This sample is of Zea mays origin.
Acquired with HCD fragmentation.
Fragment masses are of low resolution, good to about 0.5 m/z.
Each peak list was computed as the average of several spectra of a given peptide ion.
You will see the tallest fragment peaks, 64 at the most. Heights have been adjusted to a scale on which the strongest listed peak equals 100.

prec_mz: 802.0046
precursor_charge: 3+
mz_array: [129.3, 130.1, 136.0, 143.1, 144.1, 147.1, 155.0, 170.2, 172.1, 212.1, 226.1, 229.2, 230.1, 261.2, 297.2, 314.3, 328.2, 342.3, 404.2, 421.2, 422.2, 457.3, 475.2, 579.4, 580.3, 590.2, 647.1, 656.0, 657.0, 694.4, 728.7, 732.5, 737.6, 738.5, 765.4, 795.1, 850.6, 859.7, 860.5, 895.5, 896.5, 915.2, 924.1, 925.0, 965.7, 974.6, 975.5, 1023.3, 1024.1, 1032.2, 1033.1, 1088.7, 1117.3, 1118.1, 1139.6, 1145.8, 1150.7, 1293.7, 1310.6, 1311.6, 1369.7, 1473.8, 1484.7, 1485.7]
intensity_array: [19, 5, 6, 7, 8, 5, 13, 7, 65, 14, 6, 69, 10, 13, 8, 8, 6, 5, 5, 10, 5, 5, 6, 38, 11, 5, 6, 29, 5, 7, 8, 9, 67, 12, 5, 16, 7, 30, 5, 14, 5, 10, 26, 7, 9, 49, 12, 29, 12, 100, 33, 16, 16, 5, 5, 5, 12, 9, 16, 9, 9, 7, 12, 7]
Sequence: NGGIDTEEDYPYREADGTC(+57.02)NK (99%)
PTMs: carbamidomethylation on C19
Monoisotopic mass: 2402.9921 Da
Matched intensity: 71%
Backbone bonds with an ion: 16 of 20
Peaks accounted for: immonium Y 136.0 | a2 144.1 | y1 147.1 | b2-NH3 155.0 | b2 172.1 | b3-NH3 212.1 | b3 229.2 | y2 261.2 | a4 314.3 | b4 342.3 | y3-NH3 404.2 | y3 421.2 | b5 457.3 | y5 579.4 | y5 isotope 580.3 | y11-H2O^2+ 647.1 | y11^2+ 656.0 | y6 694.4 | y12^2+ 737.6 | y7 765.4 | y13^2+ 795.1 | y14-H2O^2+ 850.6 | y14^2+ 859.7 | y15-H2O^2+ 915.2 | y15^2+ 924.1 | y16-H2O^2+ 965.7 | y16^2+ 974.6 | y17^2+ 1032.2 | y18^2+ 1088.7 | y19^2+ 1117.3 | y20^2+ 1145.8 | y11-NH3 1293.7 | y11 1310.6 | y11 isotope 1311.6 | y12 1473.8